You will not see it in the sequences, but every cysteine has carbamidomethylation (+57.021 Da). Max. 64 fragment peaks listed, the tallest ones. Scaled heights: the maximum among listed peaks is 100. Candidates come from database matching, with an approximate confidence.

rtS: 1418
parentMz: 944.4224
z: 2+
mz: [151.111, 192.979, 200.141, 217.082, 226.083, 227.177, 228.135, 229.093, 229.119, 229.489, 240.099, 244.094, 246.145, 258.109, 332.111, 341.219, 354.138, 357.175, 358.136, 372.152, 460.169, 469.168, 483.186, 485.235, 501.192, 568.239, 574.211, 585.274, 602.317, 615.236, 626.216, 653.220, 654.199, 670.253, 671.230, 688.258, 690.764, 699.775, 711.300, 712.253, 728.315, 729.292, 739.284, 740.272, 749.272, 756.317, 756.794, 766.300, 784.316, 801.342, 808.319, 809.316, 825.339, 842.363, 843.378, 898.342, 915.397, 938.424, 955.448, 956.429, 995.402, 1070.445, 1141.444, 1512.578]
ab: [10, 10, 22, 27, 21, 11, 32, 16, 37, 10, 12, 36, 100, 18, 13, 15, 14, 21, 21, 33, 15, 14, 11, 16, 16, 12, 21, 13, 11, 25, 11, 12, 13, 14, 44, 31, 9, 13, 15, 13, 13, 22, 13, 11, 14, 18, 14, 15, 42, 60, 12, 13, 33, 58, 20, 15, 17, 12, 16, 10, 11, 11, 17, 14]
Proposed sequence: SEDQNNINNEQENILN
Reliability: 99%
Runners-up: n/a
Modifications: none; Elemental formula: C74H118N24O34; Mass error: +3.2 ppm; Intensity explained: 47%; Bond coverage: 9 of 15; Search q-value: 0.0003; Precursor neutral mass: 1886.830 Da; Order taken from the database: S1-E2, N9-Q11, E12-I14, L15-N16
Fragment matches: 217.082 (b2) | 228.135 (y2-H2O) | 229.119 (y2-NH3) | 246.145 (y2) | 332.111 (b3) | 341.219 (y3-H2O) | 358.136 (int(DQN)) | 372.152 (int(NEQ)) | 460.169 (b4) | 485.235 (int(QENI)) | 574.211 (b5) | 602.317 (y5) | 670.253 (b6-H2O) | 671.230 (b6-NH3) | 688.258 (b6) | 784.316 (b7-NH3) | 801.342 (b7) | 915.397 (b8) | 955.448 (y8-H2O) | 956.429 (y8-NH3) | 1141.444 (b10-NH3) | 1512.578 (b13-NH3)

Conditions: Recorded for this sample: organism: Plasmodium falciparum; strain: NF54; extract: streptavidin pull-down of biotinylated proteins; method: nanoLC-MS/MS Orbitrap Exploris 480 DDA positive mode. Protease: trypsin. The fragmentation method was HCD.